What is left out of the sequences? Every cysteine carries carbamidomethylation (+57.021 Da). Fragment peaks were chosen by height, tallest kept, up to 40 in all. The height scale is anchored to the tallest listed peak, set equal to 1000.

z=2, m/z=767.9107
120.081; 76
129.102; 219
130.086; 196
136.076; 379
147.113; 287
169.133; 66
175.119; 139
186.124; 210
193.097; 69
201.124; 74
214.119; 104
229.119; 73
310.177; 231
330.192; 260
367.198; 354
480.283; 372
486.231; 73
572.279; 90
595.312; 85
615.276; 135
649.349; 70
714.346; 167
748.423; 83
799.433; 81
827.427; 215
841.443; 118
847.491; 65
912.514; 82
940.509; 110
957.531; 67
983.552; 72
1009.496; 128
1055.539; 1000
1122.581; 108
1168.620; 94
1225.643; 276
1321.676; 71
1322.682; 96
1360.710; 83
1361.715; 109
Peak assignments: b9 1055.539, imm(Y) 136.076, y4 480.283, y3 367.198, y1 147.113, b11 1225.643, y2 310.177, y1-18 129.102, b7 827.427, y1-17 130.086, b6 714.346, b5 615.276, b8 940.509, b10 1168.620, y5 595.312, a8 912.514, a7 799.433, int EV-28 201.124, b4 486.231, int EV 229.119
Putative IDs: {"VDRDEVLLDIGYK": 0.99}
Monoisotopic mass: 1533.8039 Da
Precursor error: +1.9 ppm
Explained intensity: 68%
Cleavages seen: 9 of 12
Protein match: Small ribosomal subunit protein bS1 (rpsA, P9WH43)
Protein positions: 46-58
Order not shown by the fragments: V1-D4

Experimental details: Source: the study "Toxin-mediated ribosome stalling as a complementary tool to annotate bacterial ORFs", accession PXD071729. The sample under study is from Mycobacterium tuberculosis H37Rv. Cleaved with trypsin. Acquired on Orbitrap Eclipse.